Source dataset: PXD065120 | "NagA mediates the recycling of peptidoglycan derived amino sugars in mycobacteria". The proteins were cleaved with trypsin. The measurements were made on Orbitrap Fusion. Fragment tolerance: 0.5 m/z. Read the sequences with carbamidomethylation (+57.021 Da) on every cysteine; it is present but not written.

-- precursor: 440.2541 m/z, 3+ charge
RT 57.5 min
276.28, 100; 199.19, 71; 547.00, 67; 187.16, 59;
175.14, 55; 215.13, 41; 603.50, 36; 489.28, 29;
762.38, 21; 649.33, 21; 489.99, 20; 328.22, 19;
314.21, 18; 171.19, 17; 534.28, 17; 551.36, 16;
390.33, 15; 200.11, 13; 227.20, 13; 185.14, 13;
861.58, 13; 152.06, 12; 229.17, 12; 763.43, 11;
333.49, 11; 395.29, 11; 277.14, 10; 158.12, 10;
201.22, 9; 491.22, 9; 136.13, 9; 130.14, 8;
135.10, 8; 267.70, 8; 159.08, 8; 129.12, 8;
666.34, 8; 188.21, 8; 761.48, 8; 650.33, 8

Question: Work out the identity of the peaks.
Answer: 136.13: immonium Y, 158.12: y1-NH3, 175.14: y1, 199.19: a2, 227.20: b2, 276.28: y4(2+), 314.21: a3 or y2-NH3, 333.49: y5(2+), 390.33: y6(2+), 489.28: y8(2+), 534.28: y4-NH3, 547.00: y9(2+), 551.36: y4, 603.50: y10(2+), 649.33: y5-NH3, 650.33: y5-NH3 isotope, 666.34: y5, 761.48: y6-H2O

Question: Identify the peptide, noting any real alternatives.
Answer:
- LLDVVIDGYRR (prob. 99%)

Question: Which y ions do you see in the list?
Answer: y1, y4, y5, y6, y8, y9 and y10.

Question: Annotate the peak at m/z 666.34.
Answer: It is y5 at m/z 666.34: the last 5 residues (DGYRR), charge 1+.

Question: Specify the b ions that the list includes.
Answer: b2.